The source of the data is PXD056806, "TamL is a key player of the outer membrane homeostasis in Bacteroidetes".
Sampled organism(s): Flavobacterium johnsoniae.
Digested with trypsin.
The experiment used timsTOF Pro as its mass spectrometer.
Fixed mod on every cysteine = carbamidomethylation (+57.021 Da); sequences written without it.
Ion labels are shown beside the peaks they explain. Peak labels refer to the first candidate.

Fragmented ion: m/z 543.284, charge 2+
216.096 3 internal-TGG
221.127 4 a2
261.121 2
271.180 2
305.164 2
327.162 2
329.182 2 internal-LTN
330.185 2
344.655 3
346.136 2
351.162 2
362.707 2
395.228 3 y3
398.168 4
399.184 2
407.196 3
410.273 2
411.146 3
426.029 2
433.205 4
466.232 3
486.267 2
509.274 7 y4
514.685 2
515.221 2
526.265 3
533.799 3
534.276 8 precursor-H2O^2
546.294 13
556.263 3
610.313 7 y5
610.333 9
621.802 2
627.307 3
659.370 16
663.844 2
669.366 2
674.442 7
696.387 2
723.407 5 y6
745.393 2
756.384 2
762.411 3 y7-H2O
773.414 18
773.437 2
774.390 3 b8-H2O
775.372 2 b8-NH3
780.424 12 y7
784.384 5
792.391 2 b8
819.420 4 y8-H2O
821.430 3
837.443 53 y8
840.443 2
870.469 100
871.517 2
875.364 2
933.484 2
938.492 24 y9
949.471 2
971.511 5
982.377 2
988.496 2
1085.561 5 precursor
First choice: FTGGLTNTFK, low; alternatively FTGGITNTFK, low
The sequence fits with Ile and with Leu.
Neutral mass: 1084.553 Da